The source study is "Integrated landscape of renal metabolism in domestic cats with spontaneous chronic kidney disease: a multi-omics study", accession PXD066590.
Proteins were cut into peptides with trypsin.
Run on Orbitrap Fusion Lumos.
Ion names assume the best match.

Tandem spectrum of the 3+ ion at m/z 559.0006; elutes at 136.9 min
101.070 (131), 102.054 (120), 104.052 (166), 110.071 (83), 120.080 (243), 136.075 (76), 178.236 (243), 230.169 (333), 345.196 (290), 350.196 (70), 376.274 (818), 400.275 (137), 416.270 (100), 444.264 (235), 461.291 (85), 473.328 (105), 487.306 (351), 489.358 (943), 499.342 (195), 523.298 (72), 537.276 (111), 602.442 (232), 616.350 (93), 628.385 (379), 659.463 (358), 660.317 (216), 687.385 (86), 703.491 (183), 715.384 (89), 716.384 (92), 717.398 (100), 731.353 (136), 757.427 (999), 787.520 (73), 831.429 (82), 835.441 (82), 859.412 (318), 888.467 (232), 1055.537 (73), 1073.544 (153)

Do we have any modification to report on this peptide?
Yes, modified as follows: a TMT 6/10/11-plex tag on the N-terminus and a TMT 6/10/11-plex tag on K11.

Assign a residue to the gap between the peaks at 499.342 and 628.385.
Delta = 129.043; match: glutamate (E) (residue mass 129.043).

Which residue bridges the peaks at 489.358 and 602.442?
Gap of 113.084 observed, consistent with residue mass 113.084 for leucine or isoleucine (L/I).

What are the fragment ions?
* 376.27 = y1 +K(tmt)
* 489.36 = y2 +L
* 602.44 = y3 +L
* 659.46 = y4 +G
* 787.52 = y5 +Q
* 400.28 = b2 +(tmt)-AV
* 499.34 = b3 +V
* 628.39 = b4 +E
* 757.43 = b5 +E
* 888.47 = b6 +M
* 1073.54 = b8 +QG
* 1055.54 = b8-H2O
* 101.07 = imm(Q)
* 102.05 = imm(E)
* 104.05 = imm(M)
* 230.17 = cleaved tag

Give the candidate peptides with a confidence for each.
(tmt)-AVVEEMQGLLK(tmt)
Confidence in the match: 99%
Also possible: nothing close

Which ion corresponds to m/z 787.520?
m/z 787.520 is labelled y5, which refers to the last 5 residues (QGLLK), charge 1+.

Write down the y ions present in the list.
y1, y2, y3, y4 and y5.